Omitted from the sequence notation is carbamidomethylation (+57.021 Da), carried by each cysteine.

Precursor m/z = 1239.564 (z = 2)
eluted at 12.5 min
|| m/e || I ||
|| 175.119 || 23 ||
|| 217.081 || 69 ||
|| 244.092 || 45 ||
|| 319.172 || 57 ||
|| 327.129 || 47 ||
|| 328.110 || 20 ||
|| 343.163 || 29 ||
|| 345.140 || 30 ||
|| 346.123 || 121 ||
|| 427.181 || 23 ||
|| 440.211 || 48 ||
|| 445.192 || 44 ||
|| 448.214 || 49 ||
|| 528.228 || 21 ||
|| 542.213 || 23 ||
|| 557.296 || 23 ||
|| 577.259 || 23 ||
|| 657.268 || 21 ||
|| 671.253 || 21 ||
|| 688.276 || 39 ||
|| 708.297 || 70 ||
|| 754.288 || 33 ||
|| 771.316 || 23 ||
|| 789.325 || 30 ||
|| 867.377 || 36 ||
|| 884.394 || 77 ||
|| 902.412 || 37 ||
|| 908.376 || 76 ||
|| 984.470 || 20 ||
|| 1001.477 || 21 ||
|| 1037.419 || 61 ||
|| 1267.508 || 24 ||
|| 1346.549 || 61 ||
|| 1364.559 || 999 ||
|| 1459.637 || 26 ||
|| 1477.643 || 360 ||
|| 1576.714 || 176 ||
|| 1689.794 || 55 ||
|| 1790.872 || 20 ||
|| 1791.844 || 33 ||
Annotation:
175.119	y1
217.081	b2
244.092	internal NE
319.172	y3
327.129	internal NET-H2O
328.110	b3-H2O
343.163	internal EVN
345.140	internal NET
346.123	b3
427.181	b4-H2O
445.192	b4
448.214	y4
528.228	internal PTEEA
542.213	b5-NH3
577.259	y5
657.268	internal PTEEAE
671.253	b6-NH3
688.276	b6
708.297	y6
771.316	b7-H2O
789.325	b7
884.394	b8-H2O
902.412	b8
908.376	y8
1001.477	b9
1037.419	y9
1267.508	y11
1346.549	y12-H2O
1364.559	y12
1459.637	y13-H2O
1477.643	y13
1576.714	y14
1689.794	y15
Putative IDs:
1. SEEVNETLVIPTEEAEMEESGR, probability 0.99
PTMs: none; Calculated monoisotopic mass: 2477.1115 Da; Intensity explained: 93%; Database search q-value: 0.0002; Order not fixed by the main ion series: S1-E2, N5-E6, T12-E13, A15-E16, S20-G21

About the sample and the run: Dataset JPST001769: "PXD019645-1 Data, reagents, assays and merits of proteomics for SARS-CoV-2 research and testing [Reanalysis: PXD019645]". The proteins had been digested by trypsin. The peptides were measured on Orbitrap Fusion Lumos.